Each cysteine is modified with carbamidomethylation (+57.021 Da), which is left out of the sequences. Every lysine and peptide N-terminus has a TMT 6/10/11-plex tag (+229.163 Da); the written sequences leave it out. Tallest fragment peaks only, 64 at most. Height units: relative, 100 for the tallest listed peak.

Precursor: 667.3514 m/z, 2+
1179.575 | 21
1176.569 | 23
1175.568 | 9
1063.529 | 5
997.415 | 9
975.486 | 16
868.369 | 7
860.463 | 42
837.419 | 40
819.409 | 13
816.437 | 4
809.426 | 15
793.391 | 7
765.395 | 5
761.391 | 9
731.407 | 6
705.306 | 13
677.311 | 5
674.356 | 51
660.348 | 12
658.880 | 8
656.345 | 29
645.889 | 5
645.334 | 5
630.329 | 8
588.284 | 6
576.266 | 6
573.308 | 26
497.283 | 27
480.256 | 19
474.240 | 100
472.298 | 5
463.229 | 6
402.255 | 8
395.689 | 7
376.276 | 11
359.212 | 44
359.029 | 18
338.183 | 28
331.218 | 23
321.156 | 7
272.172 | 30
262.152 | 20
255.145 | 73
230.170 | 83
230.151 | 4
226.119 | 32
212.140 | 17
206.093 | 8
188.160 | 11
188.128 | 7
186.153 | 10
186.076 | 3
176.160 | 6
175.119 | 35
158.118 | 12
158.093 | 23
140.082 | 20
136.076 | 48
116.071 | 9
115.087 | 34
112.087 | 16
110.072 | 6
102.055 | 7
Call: EDVTYPQPR 0.99
Molecular formula: C56[13C]4H93N14[15N]O19 | Mass error: +0.4 ppm | Taxon: Mus musculus | Residues whose order the peaks leave open: P6-Q7
Explained peaks: 474.240 -> b2 | 230.170 -> whole tag | 255.145 -> y2-NH3 | 674.356 -> b4 | 136.076 -> imm. Y | 359.212 -> b1 | 860.463 -> y7 | 837.419 -> b5 | 175.119 -> y1 | 226.119 -> PQ internal | 272.172 -> y2 | 656.345 -> b4-H2O | 497.283 -> y4 | 573.308 -> b3 | 331.218 -> a1 | 158.093 -> y1-NH3 | 480.256 -> y4-NH3 | 112.087 -> imm. R-NH3 | 975.486 -> y8 | 809.426 -> a5 | 819.409 -> b5-H2O | 660.348 -> y5 | 761.391 -> y6 | 102.055 -> imm. E

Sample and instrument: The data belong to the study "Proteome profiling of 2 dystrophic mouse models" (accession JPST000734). In terms of species, the sample is from Mus musculus. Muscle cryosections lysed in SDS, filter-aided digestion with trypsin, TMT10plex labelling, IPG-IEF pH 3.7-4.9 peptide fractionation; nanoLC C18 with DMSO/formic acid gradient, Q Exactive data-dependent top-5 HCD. Sample conditions: strain: C57BL/6 background; material: tibialis anterior muscle; health: mixed: healthy and Duchenne muscular dystrophy models; time: 80 weeks of age; multiplexed genotypes: wild type, mdx, mdx52 (3 mice each); fraction: IEF fraction 31. The enzyme used for digestion was trypsin. Acquisition: HCD on Q Exactive.